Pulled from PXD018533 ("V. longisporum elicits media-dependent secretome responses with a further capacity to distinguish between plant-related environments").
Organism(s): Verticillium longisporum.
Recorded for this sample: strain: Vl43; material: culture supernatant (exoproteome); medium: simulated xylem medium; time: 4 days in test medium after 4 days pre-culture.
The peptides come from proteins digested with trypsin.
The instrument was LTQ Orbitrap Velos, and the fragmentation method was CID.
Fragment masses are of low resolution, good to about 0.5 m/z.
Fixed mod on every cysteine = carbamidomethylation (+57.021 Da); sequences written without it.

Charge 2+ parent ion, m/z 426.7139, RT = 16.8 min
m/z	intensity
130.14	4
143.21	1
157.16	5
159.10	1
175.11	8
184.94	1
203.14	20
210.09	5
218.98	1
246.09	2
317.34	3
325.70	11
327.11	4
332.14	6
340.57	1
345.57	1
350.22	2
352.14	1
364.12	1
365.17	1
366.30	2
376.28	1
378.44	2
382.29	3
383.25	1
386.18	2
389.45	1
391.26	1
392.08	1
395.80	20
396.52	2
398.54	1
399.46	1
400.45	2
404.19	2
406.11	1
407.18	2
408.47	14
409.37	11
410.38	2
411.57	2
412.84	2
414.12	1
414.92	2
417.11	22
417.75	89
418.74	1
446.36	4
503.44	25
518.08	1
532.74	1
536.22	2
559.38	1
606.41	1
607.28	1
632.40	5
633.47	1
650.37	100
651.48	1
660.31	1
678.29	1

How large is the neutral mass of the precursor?
First m/z − 1.00728, then × 2: 851.413 Da.

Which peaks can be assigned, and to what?
157.16	y1-H2O
203.14	b2
317.34	y3
325.70	y6++
332.14	b3-H2O
350.22	b3
407.18	b4
417.75	precursor-H2O++
446.36	y4
503.44	y5
632.40	y6-H2O
633.47	y6-H2O iso1
650.37	y6
651.48	y6 iso1

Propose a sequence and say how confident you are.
{"TTFGEAAR": 0.99}

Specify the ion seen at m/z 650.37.
Peak m/z 650.37 -> y6: the last 6 residues (FGEAAR), charge 1+.

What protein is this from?
Uncharacterized protein (BN1723_013312, A0A0G4LRA8), residues 439 to 446 (shared; other genes: 2).

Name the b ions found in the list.
b2, b3 and b4.

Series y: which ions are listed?
y3, y4, y5 and y6.